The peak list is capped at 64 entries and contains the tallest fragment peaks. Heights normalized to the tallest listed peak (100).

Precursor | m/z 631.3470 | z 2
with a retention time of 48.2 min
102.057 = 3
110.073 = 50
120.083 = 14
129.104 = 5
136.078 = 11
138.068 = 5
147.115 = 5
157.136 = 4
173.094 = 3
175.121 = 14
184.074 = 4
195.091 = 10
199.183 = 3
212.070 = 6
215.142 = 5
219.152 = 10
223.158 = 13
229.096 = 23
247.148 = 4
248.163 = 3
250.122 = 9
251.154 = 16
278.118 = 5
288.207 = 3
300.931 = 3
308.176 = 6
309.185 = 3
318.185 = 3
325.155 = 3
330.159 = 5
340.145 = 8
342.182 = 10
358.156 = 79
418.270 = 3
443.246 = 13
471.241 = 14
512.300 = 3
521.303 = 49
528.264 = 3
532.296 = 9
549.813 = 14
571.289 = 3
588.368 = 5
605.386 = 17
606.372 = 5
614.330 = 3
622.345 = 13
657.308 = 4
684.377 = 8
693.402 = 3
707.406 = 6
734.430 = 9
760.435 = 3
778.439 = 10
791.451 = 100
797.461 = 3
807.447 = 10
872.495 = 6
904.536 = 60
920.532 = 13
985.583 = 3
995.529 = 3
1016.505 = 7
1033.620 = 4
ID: YGHLGEGFLLR (prob. 99%)
PTMs: none
Formula: C59H88N16O15
Calculated mass: 1260.6615 Da
Error: +14.2 ppm
Intensity explained: 71%
Cleavages seen: 8 of 10
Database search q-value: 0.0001
Precursor neutral mass: 1260.679 Da
Order not shown by the fragments: G7-L9
Assignments:
m/z 102.057: immonium E
m/z 110.073: immonium H
m/z 120.083: immonium F
m/z 136.078: immonium Y
m/z 175.121: y1
m/z 195.091: int(GH)
m/z 223.158: int(HL-CO)
m/z 251.154: int(HL)
m/z 288.207: y2
m/z 308.176: int(GHL)
m/z 318.185: int(GFL)
m/z 330.159: a3
m/z 340.145: b3-H2O
m/z 358.156: b3
m/z 443.246: a4
m/z 471.241: b4
m/z 512.300: y9-H2O^2+
m/z 521.303: y9^2+
m/z 528.264: b5
m/z 549.813: y10^2+
m/z 605.386: y5
m/z 622.345: p-H2O^2+
m/z 657.308: b6
m/z 734.430: y6
m/z 791.451: y7
m/z 904.536: y8

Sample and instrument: Experimental condition: material: bacterial cells; medium: meat simulation medium; time: exponential growth phase. Proteolysis: trypsin. Mass spectrometer: Q Exactive HF-X. Fragmentation method: HCD.